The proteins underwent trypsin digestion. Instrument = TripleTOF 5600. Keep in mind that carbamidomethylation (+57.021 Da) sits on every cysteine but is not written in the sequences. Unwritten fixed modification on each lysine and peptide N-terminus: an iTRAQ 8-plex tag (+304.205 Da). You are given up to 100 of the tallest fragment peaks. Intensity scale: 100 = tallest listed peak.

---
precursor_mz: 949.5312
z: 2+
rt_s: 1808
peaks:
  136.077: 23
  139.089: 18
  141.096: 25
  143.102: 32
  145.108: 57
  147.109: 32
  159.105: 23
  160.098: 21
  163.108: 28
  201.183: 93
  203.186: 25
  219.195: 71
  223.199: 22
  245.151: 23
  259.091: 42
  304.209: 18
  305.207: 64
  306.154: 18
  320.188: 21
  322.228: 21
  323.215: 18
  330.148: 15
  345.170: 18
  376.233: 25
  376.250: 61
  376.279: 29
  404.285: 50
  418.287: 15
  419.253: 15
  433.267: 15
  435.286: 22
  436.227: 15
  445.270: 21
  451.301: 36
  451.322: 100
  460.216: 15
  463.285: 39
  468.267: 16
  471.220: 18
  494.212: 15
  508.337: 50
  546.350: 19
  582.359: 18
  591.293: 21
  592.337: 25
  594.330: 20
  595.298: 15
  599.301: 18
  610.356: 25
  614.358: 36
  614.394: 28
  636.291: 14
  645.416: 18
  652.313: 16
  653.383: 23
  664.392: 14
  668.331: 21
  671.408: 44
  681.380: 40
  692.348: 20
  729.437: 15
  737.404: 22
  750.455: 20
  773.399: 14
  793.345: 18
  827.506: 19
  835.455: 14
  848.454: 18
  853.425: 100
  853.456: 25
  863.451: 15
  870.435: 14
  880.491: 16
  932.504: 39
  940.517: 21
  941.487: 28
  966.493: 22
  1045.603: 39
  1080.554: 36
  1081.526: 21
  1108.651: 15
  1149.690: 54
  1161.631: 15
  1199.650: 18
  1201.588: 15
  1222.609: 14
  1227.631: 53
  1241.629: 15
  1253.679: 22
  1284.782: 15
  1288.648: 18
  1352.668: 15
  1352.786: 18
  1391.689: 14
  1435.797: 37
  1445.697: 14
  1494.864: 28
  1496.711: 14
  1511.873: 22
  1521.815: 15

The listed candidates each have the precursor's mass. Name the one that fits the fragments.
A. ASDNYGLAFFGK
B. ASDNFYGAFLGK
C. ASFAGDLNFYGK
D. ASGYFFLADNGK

The answer is C. The b and y ions that match come to 5 for A, 5 for B, 12 for C and 6 for D.

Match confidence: 99%
Peak identities:
m/z 451.322: y1
m/z 508.337: y2
m/z 671.408: y3
m/z 932.504: y5
m/z 1045.603: y6
m/z 376.250: b1
m/z 463.285: b2
m/z 610.356: b3
m/z 681.380: b4
m/z 853.425: b6
m/z 1080.554: b8
m/z 1227.631: b9
m/z 1199.650: y8-H2O
m/z 445.270: b2-H2O
m/z 592.337: b3-H2O
m/z 435.286: a2
m/z 582.359: a3
m/z 940.517: precursor-H2O^2
m/z 136.077: immonium Y